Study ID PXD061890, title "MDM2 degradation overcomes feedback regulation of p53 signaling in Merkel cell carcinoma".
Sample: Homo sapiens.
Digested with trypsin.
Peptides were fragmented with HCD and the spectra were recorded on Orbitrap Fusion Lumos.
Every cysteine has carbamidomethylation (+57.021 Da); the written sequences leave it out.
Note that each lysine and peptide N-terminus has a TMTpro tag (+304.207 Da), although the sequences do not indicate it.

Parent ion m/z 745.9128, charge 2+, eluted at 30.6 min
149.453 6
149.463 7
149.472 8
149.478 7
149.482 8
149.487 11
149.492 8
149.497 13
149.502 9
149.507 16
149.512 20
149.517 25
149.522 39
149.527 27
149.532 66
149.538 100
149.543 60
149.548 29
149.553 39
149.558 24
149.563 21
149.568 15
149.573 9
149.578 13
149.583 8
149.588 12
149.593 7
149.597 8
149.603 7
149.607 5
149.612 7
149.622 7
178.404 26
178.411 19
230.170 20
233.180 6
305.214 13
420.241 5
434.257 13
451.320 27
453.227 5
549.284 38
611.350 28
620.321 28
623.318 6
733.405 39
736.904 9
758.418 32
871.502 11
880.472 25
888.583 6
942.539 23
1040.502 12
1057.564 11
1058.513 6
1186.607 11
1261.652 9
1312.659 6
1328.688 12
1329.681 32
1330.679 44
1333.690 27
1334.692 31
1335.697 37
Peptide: EDALFCK
Estimated probability: 99%
Mods: only the fixed ones
Molecular formula: C54[13C]14H109N11[15N]4O19S
Mass error: +1.0 ppm
From protein: Fanconi anemia group I protein (FANCI, Q9NVI1)
Protein positions: 1020-1026
Species: Homo sapiens
Order taken from the database: none
Peaks accounted for: 451.32 is y1 | 611.35 is y2 | 758.42 is y3 | 871.50 is y4 | 942.54 is y5 | 1057.56 is y6 | 434.26 is b1 | 549.28 is b2 | 620.32 is b3 | 733.41 is b4 | 880.47 is b5 | 1040.50 is b6 | 736.90 is prec-H2O++ | 305.21 is tag ion